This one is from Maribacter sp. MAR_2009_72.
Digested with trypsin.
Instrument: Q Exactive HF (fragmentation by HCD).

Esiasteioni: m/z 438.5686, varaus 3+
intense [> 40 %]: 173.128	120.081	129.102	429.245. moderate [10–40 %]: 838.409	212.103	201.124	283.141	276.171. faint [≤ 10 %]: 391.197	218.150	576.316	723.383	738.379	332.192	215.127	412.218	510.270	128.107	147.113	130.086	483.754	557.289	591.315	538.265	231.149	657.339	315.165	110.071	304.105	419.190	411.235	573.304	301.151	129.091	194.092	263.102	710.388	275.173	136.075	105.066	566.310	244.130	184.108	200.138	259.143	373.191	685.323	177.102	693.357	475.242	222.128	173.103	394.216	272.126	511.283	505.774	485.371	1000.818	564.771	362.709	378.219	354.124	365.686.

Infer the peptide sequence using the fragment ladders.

The precursor ion (m/z 438.5686, charge 3+) has a neutral mass of 1312.684 Da.

From the C-terminus, the y series, with water plus one proton (19.018) as its origin:
y1 147.113: +128.095 = K
y2 218.150: +71.037 = A
y3 332.192: +114.042 = N
y4 429.245: +97.053 = P
y5 576.316: +147.071 = F
y6 723.383: +147.067 = F
y7 838.409: +115.026 = D
Gap from the last y ion to MH+: 475.28 = an unread stretch

b series, N-terminal residue first, counted from a proton (1.007):
b2 201.124: +200.117 = a gap (could be L/I + S, or T + V, in either order)
b? 591.315: +390.191 = an unread stretch
b? 738.379: +147.064 = F

Given the precursor mass, the b ion at 201.124 and the y ion at 838.409 break bonds that are 275.17 apart: a gap (could be F + K, in either order)

These steps get as far as (200.117 Da)(275.17 Da)DFFPNAK, leaving the gaps open.

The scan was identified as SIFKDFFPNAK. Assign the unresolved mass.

200.117: SI, 200.116 by calculation
275.17: FK, 275.163 by calculation
Total: 1312.682 Da calculated, 1312.684 Da from the precursor.

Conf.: very strong, 99%
Ions assigned:
173.128 a2
120.081 imm F
129.102 y1-18
429.245 y4
838.409 y7
212.103 int(PN)
201.124 b2
283.141 int(PNA)
276.171 int(FK)
391.197 int(FKD)
218.150 y2
576.316 y5
723.383 y6
738.379 b6
332.192 y3
215.127 y4^2
412.218 y4-17
147.113 y1
130.086 y1-17
483.754 y8^2
557.289 y9^2
591.315 b5
538.265 int(FKDF)
315.165 y3-17
411.235 y4-18
573.304 b5-18
263.102 int(DF)
710.388 a6
244.130 int(KD)
184.108 int(PN-28)
200.138 y2-18
475.242 y8-17^2